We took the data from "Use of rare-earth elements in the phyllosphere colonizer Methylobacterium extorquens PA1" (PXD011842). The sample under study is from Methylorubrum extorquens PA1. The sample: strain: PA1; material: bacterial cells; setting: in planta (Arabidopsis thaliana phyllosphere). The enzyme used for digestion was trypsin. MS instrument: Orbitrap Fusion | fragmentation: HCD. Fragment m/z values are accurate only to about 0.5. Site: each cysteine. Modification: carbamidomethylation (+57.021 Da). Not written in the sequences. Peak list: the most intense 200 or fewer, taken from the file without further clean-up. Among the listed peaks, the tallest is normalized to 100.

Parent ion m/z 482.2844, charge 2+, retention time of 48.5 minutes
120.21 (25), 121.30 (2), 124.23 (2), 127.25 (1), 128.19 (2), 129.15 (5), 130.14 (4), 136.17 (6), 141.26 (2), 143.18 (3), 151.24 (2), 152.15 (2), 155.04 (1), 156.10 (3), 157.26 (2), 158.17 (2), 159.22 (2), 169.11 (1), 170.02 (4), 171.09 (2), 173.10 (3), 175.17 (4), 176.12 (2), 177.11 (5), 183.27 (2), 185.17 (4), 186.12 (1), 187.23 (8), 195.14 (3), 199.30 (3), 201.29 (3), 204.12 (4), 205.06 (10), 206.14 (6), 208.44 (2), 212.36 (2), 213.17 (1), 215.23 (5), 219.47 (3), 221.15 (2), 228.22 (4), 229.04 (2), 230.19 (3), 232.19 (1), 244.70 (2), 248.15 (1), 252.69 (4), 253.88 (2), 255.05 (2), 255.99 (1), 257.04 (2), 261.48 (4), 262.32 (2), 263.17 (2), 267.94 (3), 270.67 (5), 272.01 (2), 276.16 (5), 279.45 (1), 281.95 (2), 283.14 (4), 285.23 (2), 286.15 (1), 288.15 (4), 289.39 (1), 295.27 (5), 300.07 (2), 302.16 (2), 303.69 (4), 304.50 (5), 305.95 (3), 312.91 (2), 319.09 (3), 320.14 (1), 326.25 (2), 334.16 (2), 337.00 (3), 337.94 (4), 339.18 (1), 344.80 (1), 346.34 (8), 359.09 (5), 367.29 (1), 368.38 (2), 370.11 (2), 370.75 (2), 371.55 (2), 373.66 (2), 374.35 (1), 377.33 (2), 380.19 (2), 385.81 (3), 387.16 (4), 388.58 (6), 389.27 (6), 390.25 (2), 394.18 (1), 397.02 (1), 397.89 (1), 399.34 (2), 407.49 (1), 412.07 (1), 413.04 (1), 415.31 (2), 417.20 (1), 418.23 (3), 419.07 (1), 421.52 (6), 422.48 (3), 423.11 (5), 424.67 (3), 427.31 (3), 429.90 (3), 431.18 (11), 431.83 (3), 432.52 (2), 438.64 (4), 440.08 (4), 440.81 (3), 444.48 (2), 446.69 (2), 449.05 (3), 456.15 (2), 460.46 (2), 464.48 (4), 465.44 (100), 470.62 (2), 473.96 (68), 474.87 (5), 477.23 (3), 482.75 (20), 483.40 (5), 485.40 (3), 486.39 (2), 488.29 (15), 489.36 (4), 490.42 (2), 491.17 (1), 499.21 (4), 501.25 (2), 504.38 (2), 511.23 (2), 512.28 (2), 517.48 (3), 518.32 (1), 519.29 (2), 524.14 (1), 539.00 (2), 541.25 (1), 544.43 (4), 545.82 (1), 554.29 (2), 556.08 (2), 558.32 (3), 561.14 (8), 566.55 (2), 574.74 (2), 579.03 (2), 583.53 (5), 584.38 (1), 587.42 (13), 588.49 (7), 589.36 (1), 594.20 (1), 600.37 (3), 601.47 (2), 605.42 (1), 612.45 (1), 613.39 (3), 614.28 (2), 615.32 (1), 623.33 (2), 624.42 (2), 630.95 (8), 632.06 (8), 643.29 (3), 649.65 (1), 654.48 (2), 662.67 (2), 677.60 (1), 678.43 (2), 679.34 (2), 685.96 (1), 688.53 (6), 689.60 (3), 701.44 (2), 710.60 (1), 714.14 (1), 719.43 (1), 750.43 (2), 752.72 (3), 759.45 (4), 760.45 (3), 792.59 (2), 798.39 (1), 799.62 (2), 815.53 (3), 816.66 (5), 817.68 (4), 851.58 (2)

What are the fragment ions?
175.17 -> y1 | 177.11 -> a2 | 187.23 -> b2-H2O | 205.06 -> b2 | 276.16 -> b3 | 288.15 -> y2 | 488.29 -> y4 | 489.36 -> y4 isotope | 587.42 -> y5 | 688.53 -> y6 | 689.60 -> y6 isotope | 759.45 -> y7

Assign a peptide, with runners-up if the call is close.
{"FGATVTVLR": "99%"}

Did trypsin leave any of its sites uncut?
There are none.

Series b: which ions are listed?
b2 and b3.

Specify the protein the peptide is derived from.
Putative GreA/GreB family transcription elongation factor (TK0001_1646, A0A2N9ALM8), residues 91 to 99 (other genes whose proteins hold it: 1).